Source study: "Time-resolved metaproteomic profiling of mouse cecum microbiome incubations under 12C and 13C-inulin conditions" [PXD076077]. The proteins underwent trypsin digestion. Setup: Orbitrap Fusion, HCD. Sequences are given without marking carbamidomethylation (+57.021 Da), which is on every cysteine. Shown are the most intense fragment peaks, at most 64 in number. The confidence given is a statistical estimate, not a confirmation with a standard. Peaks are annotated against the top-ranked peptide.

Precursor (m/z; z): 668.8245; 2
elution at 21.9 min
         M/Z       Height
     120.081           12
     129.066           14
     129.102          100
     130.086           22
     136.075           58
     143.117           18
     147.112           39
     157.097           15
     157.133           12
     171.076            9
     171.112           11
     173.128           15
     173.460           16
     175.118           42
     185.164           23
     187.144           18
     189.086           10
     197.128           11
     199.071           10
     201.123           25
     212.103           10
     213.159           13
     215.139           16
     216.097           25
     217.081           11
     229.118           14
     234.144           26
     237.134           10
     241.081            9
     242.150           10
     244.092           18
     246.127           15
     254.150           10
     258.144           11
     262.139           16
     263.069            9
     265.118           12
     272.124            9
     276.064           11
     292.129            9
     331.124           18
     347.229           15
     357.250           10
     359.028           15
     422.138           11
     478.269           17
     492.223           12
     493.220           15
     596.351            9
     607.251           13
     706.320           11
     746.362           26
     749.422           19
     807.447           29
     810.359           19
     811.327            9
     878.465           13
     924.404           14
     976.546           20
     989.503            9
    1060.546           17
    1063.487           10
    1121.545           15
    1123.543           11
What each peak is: 129.10: y1-H2O+ | 147.11: y1+ | 234.14: y2+ | 216.10: b2+ | 130.09: y1-NH3+ | 749.42: y7+ | 331.12: b3+ | 478.27: y4+ | 347.23: y3+ | 1121.55: y10+ | 878.47: y8+ | 199.07: b2-NH3+ | 989.50: y9-NH3+
Top hit: TNDQEGTIMLSK
P(correct): 0.99
PTMs: none
Elemental formula: C54H93N15O22S
Calculated mass: 1335.6340 Da
Precursor error: +0.3 ppm
Bonds covered: 8 of 11
Observed mass: 1335.634 Da
Stretches of unproven order: T1-N2, G6-I8